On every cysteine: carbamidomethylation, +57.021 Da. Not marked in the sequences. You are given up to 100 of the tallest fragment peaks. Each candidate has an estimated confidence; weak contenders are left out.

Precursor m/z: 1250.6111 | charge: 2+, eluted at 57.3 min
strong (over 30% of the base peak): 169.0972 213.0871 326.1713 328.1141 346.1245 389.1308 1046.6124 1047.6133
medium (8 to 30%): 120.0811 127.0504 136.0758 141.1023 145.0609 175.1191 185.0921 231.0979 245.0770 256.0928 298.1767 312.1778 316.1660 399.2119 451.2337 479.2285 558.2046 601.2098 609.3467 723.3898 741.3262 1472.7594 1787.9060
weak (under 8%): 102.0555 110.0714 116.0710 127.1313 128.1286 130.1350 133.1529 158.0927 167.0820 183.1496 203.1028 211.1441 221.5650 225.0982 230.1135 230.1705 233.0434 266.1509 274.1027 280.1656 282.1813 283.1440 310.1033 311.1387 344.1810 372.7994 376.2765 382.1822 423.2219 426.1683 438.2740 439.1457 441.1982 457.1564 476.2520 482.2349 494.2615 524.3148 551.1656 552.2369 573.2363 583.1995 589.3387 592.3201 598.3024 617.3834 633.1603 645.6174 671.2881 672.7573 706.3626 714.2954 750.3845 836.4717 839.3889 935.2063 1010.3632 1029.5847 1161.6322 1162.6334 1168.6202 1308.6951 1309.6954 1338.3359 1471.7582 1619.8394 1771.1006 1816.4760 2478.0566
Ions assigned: immonium E 102.0555, immonium H 110.0714, immonium F 120.0811, immonium Y 136.0758, b1 145.0609, y1-NH3 158.0927, y1 175.1191, b2-H2O 256.0928, b2 274.1027, internal PIS-H2O 280.1656, internal LPA 282.1813, internal PIS 298.1767, y2 312.1778, internal PAF 316.1660, internal PDL 326.1713, internal DPD 328.1141, y3-NH3 382.1822, b3 389.1308, y3 399.2119, internal PDLP 423.2219, internal YFD 426.1683, internal PLIN 438.2740, internal DPDL 441.1982, internal EDPD 457.1564, internal PAFY 479.2285, internal PDLPA 494.2615, internal FYFD 573.2363, b5-H2O 583.1995, y5-NH3 592.3201, b5 601.2098, y5 609.3467, y6-NH3 706.3626, b6 714.2954, y6 723.3898, internal PAFYFD 741.3262, y7 836.4717, y9-NH3 1029.5847, y9 1046.6124, y9+i 1047.6133, y10 1161.6322, y10+i 1162.6334, y11 1308.6951, y12 1471.7582
Sequence: (carb)-TEDPDLPAFYFDPLINPISHR - 99%
Mods: carbamylation on the N-terminus
Molecular formula: C115H166N28O35
Mass error: +0.2 ppm
Cleavages seen: 15 of 20
Protein match: Pre-mRNA-processing-splicing factor 8 (PRPF8, Q6P2Q9)
Neutral mass: 2499.208 Da

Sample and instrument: The biological source of the sample is Homo sapiens. Recorded for this sample: strain: U1810; material: lung cancer cell line cells; time: 32 h after transfection; method: TMT-10plex, HiRIEF, Q Exactive. Protein digestion was performed with trypsin. Ions fragmented via HCD.